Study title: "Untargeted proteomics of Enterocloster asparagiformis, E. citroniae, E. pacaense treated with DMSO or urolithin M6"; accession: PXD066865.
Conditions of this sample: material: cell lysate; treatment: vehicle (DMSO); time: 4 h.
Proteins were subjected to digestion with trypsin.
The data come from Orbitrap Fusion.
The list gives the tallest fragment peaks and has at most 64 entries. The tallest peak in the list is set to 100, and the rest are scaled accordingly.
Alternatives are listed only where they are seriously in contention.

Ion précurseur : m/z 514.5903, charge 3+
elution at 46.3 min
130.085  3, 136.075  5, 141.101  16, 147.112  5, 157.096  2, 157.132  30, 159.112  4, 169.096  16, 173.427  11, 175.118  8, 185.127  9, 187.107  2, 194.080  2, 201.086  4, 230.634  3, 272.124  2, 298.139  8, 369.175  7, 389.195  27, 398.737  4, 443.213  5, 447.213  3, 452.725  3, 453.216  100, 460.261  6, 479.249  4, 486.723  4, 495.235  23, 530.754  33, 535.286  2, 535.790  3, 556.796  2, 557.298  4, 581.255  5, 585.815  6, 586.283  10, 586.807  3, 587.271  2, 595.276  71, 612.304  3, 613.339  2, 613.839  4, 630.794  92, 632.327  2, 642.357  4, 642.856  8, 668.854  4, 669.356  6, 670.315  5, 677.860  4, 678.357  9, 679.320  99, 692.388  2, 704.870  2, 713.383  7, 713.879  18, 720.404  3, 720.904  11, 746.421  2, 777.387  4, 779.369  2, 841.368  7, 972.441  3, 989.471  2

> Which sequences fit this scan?
AIPAEAPDTTDRER
Chance of being right: 99%

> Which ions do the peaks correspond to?
141.101 internal PA-CO | 157.132 a2 | 169.096 internal PA | 175.118 y1 | 185.127 b2 | 201.086 internal AE | 230.634 y3++ | 272.124 internal AEA | 298.139 internal PAE | 369.175 internal PAEA | 389.195 y6++ | 453.216 y12+++ | 460.261 y3 | 486.723 y8-NH3++ | 495.235 y8++ | 530.754 y9++ | 535.286 b6-H2O | 581.255 internal PAEAPD | 595.276 y10++ | 630.794 y11++ | 670.315 y12-H2O++ | 679.320 y12++ | 777.387 y6 | 972.441 y8-NH3 | 989.471 y8